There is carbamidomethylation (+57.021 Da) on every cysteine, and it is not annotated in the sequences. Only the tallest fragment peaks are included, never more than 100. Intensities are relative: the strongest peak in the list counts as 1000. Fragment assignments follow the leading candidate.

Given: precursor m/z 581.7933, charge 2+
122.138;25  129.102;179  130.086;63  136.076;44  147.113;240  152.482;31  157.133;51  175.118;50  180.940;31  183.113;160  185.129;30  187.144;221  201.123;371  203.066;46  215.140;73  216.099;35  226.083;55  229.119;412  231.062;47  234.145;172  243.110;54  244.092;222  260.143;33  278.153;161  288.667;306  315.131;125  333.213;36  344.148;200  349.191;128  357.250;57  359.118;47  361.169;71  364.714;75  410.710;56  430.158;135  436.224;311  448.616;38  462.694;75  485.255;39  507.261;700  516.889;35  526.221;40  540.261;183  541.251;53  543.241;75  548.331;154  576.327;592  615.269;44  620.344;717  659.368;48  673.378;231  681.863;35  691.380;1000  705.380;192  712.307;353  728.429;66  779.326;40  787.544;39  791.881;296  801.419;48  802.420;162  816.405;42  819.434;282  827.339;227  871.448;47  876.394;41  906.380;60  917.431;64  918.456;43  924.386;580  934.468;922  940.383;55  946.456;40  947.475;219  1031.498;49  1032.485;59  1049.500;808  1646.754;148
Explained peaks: 147.113 -> y(1) +K; 278.153 -> y(2) +M; 349.191 -> y(3) +A; 436.224 -> y(4) +S; 507.261 -> y(5) +A; 620.344 -> y(6) +I; 691.380 -> y(7) +A; 819.434 -> y(8) +Q; 934.468 -> y(9) +D; 1049.500 -> y(10) +D; 229.119 -> b(2) +LD; 344.148 -> b(3) +D; 543.241 -> b(5) +QA; 129.102 -> y(1)-H2O; 130.086 -> y(1)-NH3; 260.143 -> y(2)-H2O; 673.378 -> y(7)-H2O; 802.420 -> y(8)-NH3; 917.431 -> y(9)-NH3; 526.221 -> b(5)-NH3; 201.123 -> a(2); 157.133 -> int AI-CO; 185.129 -> int AI; 203.066 -> int DD-CO; 216.099 -> int DQ-CO; 231.062 -> int DD; 244.092 -> int DQ; 315.131 -> int DQA; 359.118 -> int DDQ; 430.158 -> int DDQA
Candidate peptides:
#1 LDDQAIASAMK (0.99)
Modified residues: none
Chemical formula: C48H83N13O18S
Monoisotopic mass: 1161.5700 Da
Share of listed intensity explained: 59%
Bond coverage: 10 of 10
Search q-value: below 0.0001
Order taken from the database: none

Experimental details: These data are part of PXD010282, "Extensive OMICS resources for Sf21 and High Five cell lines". Species in the dataset: Spodoptera frugiperda and Trichoplusia ni. Experimental condition: strain: High Five; material: cells; extract: tryptic peptides, high pH reversed-phase prefractionated; method: MaxQuant Andromeda peak list, HCD FTMS. Proteins were proteolysed with trypsin. Peaks come from MaxQuant's processed lists, in which most multiply charged fragments are given as 1+.